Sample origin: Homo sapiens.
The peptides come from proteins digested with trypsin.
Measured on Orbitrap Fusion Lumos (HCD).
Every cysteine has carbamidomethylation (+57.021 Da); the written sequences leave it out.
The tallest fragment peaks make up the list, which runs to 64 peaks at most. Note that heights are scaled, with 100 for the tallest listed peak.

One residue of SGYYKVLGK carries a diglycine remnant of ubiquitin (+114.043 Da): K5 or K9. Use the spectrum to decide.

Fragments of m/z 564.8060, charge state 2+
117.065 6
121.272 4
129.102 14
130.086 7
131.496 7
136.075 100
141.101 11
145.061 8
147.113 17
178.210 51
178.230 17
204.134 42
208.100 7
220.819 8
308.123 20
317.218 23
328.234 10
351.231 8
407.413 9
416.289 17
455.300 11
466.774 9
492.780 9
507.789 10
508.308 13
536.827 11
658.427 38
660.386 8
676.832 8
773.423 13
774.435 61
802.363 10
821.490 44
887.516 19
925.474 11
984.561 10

With the modification on K5 there is a fit to y1 at 147.113, y2 at 204.134 and y3 at 317.218; with it on K9 there is not. Site: K5. Peptide: SGYYK(+114.04)VLGK.

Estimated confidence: 0.99
Fragment ions: 147.113: y1, 204.134: y2, 317.218: y3, 416.289: y4, 658.427: y5, 821.490: y6, 984.561: y7, 492.780: y7++, 145.061: b2, 308.123: b3, 925.474: b7, 129.102: y1-H2O, 130.086: y1-NH3, 117.065: a2, 455.300: int(K(+114.04)VL), 136.075: imm. Y